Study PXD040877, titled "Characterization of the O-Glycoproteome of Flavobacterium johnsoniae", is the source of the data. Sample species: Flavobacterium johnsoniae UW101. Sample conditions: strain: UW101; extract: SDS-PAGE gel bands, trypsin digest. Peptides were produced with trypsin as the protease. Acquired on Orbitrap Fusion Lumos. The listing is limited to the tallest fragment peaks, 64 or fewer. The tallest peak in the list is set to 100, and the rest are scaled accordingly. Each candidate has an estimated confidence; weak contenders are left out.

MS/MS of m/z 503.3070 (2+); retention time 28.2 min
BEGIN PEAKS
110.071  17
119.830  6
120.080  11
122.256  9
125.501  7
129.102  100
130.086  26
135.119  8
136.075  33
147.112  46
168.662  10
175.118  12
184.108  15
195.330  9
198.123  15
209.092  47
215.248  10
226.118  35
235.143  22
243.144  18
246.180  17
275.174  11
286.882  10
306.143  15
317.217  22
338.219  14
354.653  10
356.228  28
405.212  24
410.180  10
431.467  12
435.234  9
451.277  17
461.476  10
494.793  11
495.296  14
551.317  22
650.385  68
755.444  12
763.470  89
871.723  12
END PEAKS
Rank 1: NKLVSFAVK
ID confidence: high
Modified residues: none
Mass error: -2.4 ppm
Bonds covered: 6 of 8
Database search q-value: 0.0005
From protein: Hypothetical lipoprotein (Fjoh_0625, A5FMA3)
Neutral mass: 1004.599 Da
Residues whose order the peaks leave open: N1-K2, S5-F6
Assignments: 129.102 (y1-H2O), 763.470 (y7), 650.385 (y6), 147.112 (y1), 226.118 (b2-NH3), 356.228 (b3), 130.086 (y1-NH3), 405.212 (internal VSFA), 317.217 (y3), 551.317 (y5), 243.144 (b2), 246.180 (y2), 306.143 (internal SFA), 338.219 (b3-H2O), 120.080 (imm(F)), 494.793 (parent-NH3++)